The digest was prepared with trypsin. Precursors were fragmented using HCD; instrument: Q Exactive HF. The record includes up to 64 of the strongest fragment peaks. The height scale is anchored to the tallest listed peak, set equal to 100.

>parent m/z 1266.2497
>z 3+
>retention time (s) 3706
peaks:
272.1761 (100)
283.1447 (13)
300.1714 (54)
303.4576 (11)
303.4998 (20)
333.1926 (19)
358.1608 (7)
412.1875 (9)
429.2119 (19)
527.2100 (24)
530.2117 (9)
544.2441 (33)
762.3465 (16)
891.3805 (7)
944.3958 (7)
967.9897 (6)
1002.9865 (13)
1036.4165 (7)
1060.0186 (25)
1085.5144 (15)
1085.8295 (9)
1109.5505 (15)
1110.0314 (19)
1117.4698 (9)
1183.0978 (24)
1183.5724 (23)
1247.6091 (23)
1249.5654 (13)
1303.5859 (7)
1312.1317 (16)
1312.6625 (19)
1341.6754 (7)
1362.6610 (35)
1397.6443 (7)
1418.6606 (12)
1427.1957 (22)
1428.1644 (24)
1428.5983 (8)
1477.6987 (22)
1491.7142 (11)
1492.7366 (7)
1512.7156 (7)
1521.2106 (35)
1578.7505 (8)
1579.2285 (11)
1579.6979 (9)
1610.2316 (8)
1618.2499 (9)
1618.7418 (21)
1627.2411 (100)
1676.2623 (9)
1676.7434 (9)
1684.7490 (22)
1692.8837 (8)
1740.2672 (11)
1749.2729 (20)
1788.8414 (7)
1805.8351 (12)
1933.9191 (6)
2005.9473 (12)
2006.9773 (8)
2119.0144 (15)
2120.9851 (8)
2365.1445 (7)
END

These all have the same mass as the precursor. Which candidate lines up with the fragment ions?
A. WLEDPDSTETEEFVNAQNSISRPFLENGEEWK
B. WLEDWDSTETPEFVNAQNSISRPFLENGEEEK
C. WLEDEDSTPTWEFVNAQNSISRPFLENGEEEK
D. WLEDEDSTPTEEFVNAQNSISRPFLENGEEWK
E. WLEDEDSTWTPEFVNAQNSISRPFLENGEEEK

It's A: WLEDPDSTETEEFVNAQNSISRPFLENGEEWK.

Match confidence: almost certain, 99%
Marked peaks: 333.1926 (y(2)) | 762.3465 (y(6)) | 891.3805 (y(7)) | 1491.7142 (y(12)) | 1933.9191 (y(16)) | 1002.9865 (y(17)++) | 2119.0144 (y(18)) | 1060.0186 (y(18)++) | 1109.5505 (y(19)++) | 2365.1445 (y(20)) | 1183.0978 (y(20)++) | 1247.6091 (y(21)++) | 1312.1317 (y(22)++) | 1362.6610 (y(23)++) | 1427.1957 (y(24)++) | 1477.6987 (y(25)++) | 1521.2106 (y(26)++) | 1578.7505 (y(27)++) | 1627.2411 (y(28)++) | 1684.7490 (y(29)++) | 1749.2729 (y(30)++) | 1805.8351 (y(31)++) | 300.1714 (b(2)) | 429.2119 (b(3)) | 544.2441 (b(4)) | 944.3958 (b(8)) | 1788.8414 (y(15)-NH3) | 1303.5859 (y(22)-NH3++) | 1418.6606 (y(24)-NH3++) | 1512.7156 (y(26)-NH3++) | 1618.2499 (y(28)-H2O++) | 1618.7418 (y(28)-NH3++) | 1676.2623 (y(29)-NH3++) | 1740.2672 (y(30)-H2O++) | 272.1761 (a(2)) | 358.1608 (internal LED) | 530.2117 (internal PDSTE)